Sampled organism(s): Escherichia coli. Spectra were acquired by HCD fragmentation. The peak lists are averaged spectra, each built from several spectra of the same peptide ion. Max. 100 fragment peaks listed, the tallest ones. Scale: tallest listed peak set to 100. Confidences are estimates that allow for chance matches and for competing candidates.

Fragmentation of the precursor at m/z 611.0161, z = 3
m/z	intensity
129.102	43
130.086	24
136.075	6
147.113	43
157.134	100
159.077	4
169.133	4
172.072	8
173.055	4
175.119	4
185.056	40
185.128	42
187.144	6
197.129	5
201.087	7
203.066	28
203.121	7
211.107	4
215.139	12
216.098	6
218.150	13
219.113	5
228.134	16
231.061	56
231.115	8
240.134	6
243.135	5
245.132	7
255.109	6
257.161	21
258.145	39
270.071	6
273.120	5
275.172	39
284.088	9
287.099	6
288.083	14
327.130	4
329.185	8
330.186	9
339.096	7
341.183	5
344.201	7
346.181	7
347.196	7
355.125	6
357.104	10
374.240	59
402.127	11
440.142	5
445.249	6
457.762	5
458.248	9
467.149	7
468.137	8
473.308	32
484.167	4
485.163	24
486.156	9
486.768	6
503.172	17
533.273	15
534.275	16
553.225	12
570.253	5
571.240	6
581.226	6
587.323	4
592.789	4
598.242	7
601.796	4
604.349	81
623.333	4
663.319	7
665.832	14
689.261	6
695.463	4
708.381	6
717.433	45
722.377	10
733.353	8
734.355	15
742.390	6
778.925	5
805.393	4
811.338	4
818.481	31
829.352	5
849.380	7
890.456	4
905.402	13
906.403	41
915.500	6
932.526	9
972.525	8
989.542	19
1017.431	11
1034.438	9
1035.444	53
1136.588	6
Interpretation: LTNRQTFQFHGILKK
Reliability: strong
Runners-up: none found
Modified residues: none | Monoisotopic mass: 1830.0264 Da | Cleavages seen: 8 of 14 | Stretches of unproven order: L1-T2, R4-Q8, H10-G11
Peak assignments: 147.113 is y1 | 695.463 is y6 | 215.139 is b2 | 329.185 is b3 | 989.542 is b8 | 1136.588 is b9 | 665.832 is b11^2+ | 722.377 is b12^2+ | 778.925 is b13^2+ | 129.102 is y1-H2O | 130.086 is y1-NH3 | 197.129 is b2-H2O | 187.144 is a2